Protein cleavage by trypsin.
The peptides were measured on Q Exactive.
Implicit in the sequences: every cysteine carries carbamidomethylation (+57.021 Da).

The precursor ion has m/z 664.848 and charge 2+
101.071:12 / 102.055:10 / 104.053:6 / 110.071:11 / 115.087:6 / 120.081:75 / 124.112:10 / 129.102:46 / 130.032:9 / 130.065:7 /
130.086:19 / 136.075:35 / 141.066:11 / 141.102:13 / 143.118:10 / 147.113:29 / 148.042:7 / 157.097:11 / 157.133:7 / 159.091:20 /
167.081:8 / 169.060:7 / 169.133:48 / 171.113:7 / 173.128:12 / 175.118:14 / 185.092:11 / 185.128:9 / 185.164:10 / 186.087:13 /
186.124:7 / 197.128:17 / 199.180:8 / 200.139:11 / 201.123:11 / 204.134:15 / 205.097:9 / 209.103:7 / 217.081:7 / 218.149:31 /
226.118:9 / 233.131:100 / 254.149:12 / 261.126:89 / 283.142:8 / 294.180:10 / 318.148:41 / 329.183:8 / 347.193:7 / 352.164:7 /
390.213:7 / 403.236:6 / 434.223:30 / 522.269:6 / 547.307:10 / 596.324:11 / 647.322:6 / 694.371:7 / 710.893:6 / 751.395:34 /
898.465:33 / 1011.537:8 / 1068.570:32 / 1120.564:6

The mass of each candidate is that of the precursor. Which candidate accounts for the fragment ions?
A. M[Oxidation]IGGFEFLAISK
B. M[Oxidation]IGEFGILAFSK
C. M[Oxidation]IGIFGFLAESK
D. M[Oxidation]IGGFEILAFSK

C, sequence M[Oxidation]IGIFGFLAESK.

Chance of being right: 0.99
Identified fragments: a2 at 233.131, b2 at 261.126, Imm-F at 120.081, y1-H2O at 129.102, b3 at 318.148, y7 at 751.395, y8 at 898.465, y10 at 1068.570, y4 at 434.223, y1 at 147.113, y1-NH3 at 130.086, b2-CH4SO at 197.128, b3-CH4SO at 254.149, y5 at 547.307, Imm-E at 102.055, int(IG-CO) at 143.118, int(FG) at 205.097, int(LA) at 185.128, int(LA-CO) at 157.133, int(ES) at 217.081, y6 at 694.371, int(IG) at 171.113, int(FGF) at 352.164, Imm-M at 104.053